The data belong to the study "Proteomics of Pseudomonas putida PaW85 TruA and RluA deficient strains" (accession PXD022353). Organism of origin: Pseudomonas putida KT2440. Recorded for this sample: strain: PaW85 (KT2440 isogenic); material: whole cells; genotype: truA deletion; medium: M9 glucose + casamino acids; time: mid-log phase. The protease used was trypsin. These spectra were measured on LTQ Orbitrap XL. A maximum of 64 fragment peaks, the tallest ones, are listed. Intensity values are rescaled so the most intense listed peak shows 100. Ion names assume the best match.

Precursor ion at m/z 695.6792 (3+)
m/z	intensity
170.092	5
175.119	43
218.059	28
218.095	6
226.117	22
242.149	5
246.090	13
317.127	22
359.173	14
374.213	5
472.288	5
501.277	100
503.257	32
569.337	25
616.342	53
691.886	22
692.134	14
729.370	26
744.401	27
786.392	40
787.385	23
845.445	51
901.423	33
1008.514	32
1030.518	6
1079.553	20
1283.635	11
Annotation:
175.119  y1+ +R
374.213  y3+ +QA
503.257  y4+ +E
616.342  y5+ +L
744.401  y6+ +Q
845.445  y7+ +T
1008.514  y8+ +Y
1079.553  y9+ +A
1283.635  y11+ +GF
218.059  b2+ +GC[Carbamidomethyl]
317.127  b3+ +V
242.149  internal LQ
Interpretation: GC[Carbamidomethyl]VLMLQGFAYTQLEQAR (very high, 99%)
PTMs: carbamidomethylation on C2
Elemental formula: C91H145N25O27S2
Calculated monoisotopic mass: 2084.0183 Da
Precursor error: -1.2 ppm
Intensity explained: 48%
Source protein: Type III pantothenate kinase (coaX, Q88QQ0)
Protein positions: 188-205
Residues whose order the peaks leave open: G1-C2, L4-Q7, G8-F9, Q16-A17